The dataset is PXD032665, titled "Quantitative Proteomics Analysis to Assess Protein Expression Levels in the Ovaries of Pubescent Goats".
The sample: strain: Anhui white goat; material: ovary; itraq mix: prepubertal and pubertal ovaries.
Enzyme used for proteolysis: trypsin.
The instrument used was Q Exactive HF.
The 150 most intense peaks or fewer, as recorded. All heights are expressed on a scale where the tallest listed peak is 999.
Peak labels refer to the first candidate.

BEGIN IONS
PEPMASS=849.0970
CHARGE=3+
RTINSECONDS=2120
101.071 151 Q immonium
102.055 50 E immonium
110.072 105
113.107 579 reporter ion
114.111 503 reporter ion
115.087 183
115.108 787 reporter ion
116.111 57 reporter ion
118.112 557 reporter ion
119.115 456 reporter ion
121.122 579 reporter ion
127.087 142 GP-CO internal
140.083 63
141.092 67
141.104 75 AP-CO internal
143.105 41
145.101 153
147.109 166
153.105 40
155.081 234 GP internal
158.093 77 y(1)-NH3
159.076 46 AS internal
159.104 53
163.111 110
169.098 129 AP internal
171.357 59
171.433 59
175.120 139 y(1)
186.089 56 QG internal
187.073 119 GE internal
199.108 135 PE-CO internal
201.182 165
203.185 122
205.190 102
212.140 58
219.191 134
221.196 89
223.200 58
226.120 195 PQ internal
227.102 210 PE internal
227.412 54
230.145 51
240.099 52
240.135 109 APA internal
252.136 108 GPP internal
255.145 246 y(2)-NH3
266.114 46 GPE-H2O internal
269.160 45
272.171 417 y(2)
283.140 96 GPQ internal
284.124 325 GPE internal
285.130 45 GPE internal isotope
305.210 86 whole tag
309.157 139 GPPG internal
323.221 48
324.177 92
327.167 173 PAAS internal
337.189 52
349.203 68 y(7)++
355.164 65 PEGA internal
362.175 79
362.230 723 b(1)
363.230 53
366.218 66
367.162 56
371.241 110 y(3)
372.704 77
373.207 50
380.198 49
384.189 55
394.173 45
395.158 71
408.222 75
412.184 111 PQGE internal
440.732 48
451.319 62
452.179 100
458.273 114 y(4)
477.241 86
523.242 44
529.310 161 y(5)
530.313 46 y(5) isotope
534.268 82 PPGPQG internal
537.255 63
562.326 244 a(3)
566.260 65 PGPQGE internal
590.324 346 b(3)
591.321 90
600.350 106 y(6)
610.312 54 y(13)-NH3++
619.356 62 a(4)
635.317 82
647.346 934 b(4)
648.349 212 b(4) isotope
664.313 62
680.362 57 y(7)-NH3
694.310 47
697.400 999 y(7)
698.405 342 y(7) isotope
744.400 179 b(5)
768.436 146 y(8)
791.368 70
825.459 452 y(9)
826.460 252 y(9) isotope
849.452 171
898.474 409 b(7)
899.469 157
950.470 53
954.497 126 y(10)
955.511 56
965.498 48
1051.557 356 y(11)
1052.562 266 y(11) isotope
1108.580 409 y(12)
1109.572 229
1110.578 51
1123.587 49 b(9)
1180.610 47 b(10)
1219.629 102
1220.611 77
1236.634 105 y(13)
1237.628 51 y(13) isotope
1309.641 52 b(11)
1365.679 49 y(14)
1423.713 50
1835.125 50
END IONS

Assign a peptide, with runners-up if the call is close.
[iTRAQ8plex]-GPMGPPGPQGEQGPEGAPAASVPR
Estimated probability: 99%
Lower-ranked matches: none

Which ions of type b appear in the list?
b1, b3, b4, b5, b7, b9, b10 and b11.

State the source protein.
EMILIN-1 (A0A8C2RKQ7), residues 848 to 871 (other genes whose proteins hold it: 1).

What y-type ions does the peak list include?
y1, y2, y3, y4, y5, y6, y7, y8, y9, y10, y11, y12, y13 and y14.

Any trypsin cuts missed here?
None were missed.